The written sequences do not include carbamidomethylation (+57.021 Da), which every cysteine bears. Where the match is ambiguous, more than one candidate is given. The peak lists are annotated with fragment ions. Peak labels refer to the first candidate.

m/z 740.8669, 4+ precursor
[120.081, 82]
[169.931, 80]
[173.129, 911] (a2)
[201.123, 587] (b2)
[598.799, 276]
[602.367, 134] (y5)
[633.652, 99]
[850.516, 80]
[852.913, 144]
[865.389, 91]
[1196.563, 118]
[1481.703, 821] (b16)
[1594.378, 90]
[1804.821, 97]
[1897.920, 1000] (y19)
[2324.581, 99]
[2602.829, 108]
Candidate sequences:
#1 SIVTSSGTTASAPPHSPGQAGGHASDTRPTK: 60%

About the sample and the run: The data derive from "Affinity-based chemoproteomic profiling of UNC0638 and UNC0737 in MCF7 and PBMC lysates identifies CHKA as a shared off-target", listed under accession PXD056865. This one is from Homo sapiens. Recorded for this sample: strain: MCF7; material: whole cell lysate; extract: affinity pull-down on immobilised UNC0965 (biotinylated UNC0638). Digest: trypsin. The measurements were made on Q Exactive. Charge deconvolution was applied to those fragments whose charge was readable.